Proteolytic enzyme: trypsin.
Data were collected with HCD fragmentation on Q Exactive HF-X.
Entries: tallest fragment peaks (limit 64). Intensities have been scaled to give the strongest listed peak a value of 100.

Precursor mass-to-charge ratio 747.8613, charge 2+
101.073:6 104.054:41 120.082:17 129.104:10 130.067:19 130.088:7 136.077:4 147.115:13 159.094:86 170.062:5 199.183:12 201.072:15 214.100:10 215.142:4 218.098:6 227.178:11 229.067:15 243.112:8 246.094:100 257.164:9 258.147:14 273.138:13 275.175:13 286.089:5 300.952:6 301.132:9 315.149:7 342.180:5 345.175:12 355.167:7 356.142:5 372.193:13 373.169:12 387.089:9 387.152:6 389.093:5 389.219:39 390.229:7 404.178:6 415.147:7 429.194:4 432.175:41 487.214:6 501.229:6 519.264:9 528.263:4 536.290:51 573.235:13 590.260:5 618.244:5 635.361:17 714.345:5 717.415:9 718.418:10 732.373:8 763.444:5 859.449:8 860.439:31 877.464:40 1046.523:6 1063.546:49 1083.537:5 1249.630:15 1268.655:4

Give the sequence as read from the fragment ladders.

The 2+ precursor ion, m/z 747.8613, has neutral mass 1493.708 Da.

y ladder (C-terminus first), start = water + proton (19.018):
y1 147.115: +128.097 = K
y2 275.175: +128.060 = Q
y3 389.219: +114.044 = N
y4 536.290: +147.071 = F
y5 635.361: +99.071 = V
y7 877.464: +242.103 = a mass that would fit N + Q
y8 1063.546: +186.082 = W
y9 1249.630: +186.084 = W
Remainder from the last y ion to MH+: 245.09 = a mass that would fit M + N

The b series is read from the N-terminus and starts from a proton (1.007):
b2 246.094: +245.087 = a mass that would fit M + N
b3 432.175: +186.081 = W

Partial sequence: {245.087}WW{242.103}VFNQK.

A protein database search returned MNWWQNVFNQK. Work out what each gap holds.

245.087: MN, 245.083 by calculation
242.103: QN, 242.102 by calculation
Calculated mass 1493.687 Da; observed 1493.708 Da.

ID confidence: 99%
Fragment assignments:
- b2, 246.094
- immonium W, 159.094
- y4, 536.290
- y8, 1063.546
- immonium M, 104.054
- b3, 432.175
- y7, 877.464
- y3, 389.219
- y7-NH3, 860.439
- y5, 635.361
- immonium F, 120.082
- b2-NH3, 229.067
- y9, 1249.630
- y2-NH3, 258.147
- y1, 147.115
- y3-NH3, 372.193
- int NW-CO, 273.138
- y2, 275.175
- int WW, 373.169
- int WW-CO, 345.175
- y1-H2O, 129.104
- y2-H2O, 257.164
- int NW, 301.132
- y4-NH3, 519.264
- y6-NH3, 732.373
- int QN, 243.112
- b3-NH3, 415.147
- int WQ, 315.149
- y1-NH3, 130.088
- immonium Q, 101.073
- a3, 404.178
- a2, 218.098
- int WWQ, 501.229
- int NWW, 487.214
- y8-NH3, 1046.523
- int QNV, 342.180
- int WQNV, 528.263
- int WQN, 429.194